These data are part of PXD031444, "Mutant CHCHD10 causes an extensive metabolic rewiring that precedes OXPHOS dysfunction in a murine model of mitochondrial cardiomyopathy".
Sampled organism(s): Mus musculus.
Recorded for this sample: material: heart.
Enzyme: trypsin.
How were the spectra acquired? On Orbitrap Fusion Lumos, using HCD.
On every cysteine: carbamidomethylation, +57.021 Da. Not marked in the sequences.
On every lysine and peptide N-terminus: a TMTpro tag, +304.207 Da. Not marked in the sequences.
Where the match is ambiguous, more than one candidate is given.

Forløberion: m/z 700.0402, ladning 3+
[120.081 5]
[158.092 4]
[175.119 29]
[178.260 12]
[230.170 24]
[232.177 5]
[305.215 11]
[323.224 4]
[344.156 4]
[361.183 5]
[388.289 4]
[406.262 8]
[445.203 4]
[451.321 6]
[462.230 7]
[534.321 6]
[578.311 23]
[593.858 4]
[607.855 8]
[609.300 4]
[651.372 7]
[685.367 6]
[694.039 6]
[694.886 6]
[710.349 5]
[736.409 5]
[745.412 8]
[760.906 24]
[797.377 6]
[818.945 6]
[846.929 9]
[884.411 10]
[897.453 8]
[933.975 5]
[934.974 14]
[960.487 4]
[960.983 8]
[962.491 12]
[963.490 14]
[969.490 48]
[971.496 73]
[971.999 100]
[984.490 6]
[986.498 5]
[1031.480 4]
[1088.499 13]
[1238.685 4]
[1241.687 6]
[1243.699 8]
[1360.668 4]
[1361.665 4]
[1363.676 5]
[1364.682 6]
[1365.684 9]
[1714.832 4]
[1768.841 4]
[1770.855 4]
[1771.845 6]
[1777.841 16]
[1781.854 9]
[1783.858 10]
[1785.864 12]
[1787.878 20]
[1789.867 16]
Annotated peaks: 120.081 -> F immonium, 158.092 -> y1-NH3, 175.119 -> y1, 305.215 -> whole tag, 344.156 -> y3-NH3, 361.183 -> y3, 406.262 -> b1, 445.203 -> y4-NH3, 462.230 -> y4, 534.321 -> b5++, 578.311 -> b3, 607.855 -> b6++, 609.300 -> y5, 651.372 -> b7++, 694.039 -> p-H2O+++, 694.886 -> b8++, 710.349 -> y6, 736.409 -> b9-H2O++, 745.412 -> b9++, 760.906 -> y11++, 797.377 -> y7, 818.945 -> b10++, 846.929 -> y13++, 884.411 -> y8, 1031.480 -> y9, 1088.499 -> y10
Sequence: TGDKGFSSTFTGER
Estimated probability: 0.99
Modified residues: only the fixed ones
Calculated mass: 2097.0988 Da
Order not fixed by the main ion series: G2-D3, G12-E13